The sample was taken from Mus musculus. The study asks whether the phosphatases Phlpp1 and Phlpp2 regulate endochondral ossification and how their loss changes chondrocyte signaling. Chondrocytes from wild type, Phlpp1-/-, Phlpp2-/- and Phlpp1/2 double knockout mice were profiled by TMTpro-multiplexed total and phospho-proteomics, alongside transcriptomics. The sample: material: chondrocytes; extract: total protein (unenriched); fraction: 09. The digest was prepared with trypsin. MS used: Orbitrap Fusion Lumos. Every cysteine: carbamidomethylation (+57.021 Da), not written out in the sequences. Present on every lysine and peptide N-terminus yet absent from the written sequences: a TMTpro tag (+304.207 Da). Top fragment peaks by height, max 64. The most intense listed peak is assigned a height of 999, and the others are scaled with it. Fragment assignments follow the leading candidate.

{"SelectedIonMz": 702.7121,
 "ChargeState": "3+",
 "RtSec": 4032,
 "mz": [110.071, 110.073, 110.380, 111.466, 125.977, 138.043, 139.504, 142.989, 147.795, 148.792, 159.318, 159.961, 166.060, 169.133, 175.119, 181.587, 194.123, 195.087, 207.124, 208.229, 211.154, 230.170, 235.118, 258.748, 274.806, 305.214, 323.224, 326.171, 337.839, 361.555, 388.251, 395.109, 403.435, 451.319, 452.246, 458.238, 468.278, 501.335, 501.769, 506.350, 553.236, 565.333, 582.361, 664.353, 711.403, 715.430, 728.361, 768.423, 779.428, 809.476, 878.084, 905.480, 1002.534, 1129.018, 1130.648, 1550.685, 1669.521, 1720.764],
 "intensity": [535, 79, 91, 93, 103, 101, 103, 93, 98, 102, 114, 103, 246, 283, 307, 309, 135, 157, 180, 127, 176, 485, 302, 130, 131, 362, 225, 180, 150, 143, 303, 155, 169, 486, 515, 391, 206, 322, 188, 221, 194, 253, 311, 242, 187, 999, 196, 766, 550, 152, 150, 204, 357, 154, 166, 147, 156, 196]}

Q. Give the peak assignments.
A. y1 (451.32), y2 (582.36), y3 (711.40), y4 (768.42), y5 (905.48), y6 (1002.53), y6++ (501.77), y9++ (664.35), b1 (452.25), b2 (565.33), b4 (779.43), b2-CH4SO (501.34), b4-CH4SO (715.43), int(PVE) (326.17), imm H (110.07), intact tag (305.21)

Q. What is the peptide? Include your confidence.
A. {"M[+15.9949]IVDPVEPHGEMK": 0.99}

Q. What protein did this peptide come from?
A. Transcription intermediary factor 1-beta (Trim28, Q62318), residues 379 to 391.

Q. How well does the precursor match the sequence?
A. theoretical_mz=702.7122; error=-0.1 ppm.